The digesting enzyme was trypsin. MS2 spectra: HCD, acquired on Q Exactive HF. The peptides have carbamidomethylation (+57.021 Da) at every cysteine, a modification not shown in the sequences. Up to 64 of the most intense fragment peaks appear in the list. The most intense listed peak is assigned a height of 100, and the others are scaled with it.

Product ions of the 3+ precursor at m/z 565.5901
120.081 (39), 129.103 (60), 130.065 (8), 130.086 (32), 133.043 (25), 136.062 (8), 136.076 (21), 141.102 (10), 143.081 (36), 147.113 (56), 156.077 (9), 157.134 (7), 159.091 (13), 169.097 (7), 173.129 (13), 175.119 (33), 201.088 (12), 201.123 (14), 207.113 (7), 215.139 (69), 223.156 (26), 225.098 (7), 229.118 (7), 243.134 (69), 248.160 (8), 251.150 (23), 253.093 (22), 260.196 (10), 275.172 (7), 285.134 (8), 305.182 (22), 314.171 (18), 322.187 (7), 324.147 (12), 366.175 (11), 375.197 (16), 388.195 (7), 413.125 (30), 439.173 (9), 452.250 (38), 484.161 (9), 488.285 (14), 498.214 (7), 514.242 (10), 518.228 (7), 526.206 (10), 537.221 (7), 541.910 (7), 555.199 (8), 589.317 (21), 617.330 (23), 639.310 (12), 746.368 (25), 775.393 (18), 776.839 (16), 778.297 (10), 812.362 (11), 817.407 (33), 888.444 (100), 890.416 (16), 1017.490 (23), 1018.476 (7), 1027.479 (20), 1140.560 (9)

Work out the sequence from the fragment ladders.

A neutral mass of 1693.748 Da follows from the precursor at m/z 565.5901 with charge 3+.

y fragments, read from the C-terminus, starting with one water and one proton (19.018):
y1 147.113: +128.095 = K
y2 248.160: +101.047 = T
y3 305.182: +57.022 = G
y4 452.250: +147.068 = F
y6 775.393: +323.143 = tentatively H + W, order unknown
y7 890.416: +115.023 = D
y8 1027.479: +137.063 = H
y9 1140.560: +113.081 = L/I
The last y ion falls 554.20 short of MH+, which corresponds to an unread stretch

b ions read from the N-terminal end; the starting point is a proton (1.007):
b2 143.081: +142.074 = maybe A + A
b 555.199: +412.118 = an unread stretch

What the steps support is (142.074 Da)(412.118 Da)LHD(323.143 Da)FGTK; they leave the rest open. Any L could be I.

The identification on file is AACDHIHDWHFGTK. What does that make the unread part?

Gap 142.074 -> AA (142.074)
Gap 412.118 -> C(cam)DH (412.117)
Gap 323.143 -> WH (323.138)
The peptide's calculated mass is 1693.742 Da.

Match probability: 99%
Matched peaks:
147.113  y(1)+
248.160  y(2)+
305.182  y(3)+
452.250  y(4)+
775.393  y(6)+
388.195  y(6)++
890.416  y(7)+
1027.479  y(8)+
514.242  y(8)++
1140.560  y(9)+
639.310  y(10)++
776.839  y(12)++
518.228  y(12)+++
812.362  y(13)++
541.910  y(13)+++
143.081  b(2)+
555.199  b(5)+
129.103  y(1)-H2O+
130.086  y(1)-NH3+
366.175  internal-DHI
413.125  internal-CDH
439.173  internal-HDW
484.161  internal-ACDH
526.206  internal-CDHI
120.081  immonium F
133.043  immonium C(cam)
159.091  immonium W
Probable co-eluting peptide: IEAAEEIAER, charge 2, m/z 565.79; its peaks: y(1)+ 175.119, b(2)+ 243.134, b(3)+ 314.171, y(3)+ 375.197, y(4)+ 488.285, y(5)+ 617.330, y(6)+ 746.368, y(7)+ 817.407, y(8)+ 888.444, y(9)+ 1017.490